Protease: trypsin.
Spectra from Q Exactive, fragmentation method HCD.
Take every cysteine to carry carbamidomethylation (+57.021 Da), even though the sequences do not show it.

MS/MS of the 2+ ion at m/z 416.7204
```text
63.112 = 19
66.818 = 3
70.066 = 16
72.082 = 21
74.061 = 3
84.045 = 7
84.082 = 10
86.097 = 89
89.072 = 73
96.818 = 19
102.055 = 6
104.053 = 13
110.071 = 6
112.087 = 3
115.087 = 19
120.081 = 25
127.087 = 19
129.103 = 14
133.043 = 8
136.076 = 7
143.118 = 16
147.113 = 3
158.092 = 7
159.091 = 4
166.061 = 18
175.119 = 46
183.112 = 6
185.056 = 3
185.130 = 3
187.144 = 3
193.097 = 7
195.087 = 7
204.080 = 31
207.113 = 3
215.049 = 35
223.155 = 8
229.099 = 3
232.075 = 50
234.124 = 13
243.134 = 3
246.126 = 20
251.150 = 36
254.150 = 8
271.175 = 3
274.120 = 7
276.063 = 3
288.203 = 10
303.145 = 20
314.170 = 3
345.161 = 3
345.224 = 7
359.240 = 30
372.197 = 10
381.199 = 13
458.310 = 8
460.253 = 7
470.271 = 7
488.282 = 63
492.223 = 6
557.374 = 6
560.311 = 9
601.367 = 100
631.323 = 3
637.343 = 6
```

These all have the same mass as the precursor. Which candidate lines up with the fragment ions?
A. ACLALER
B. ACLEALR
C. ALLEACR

B.

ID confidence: 0.99
Fragment ions: 84.045 Imm-E-H2O, 86.097 Imm-L/I, 102.055 Imm-E, 112.087 Imm-R-NH3, 133.043 Imm-C(cam), 158.092 y1-NH3, 175.119 y1, 185.130 int. AL, 204.080 a2, 232.075 b2, 243.134 int. LE, 246.126 int. CL-CO, 271.175 y2-NH3, 274.120 int. CL, 288.203 y2, 314.170 int. LEA, 345.161 b3, 359.240 y3, 372.197 y6-H2O++, 381.199 y6++, 470.271 y4-H2O, 488.282 y4, 601.367 y5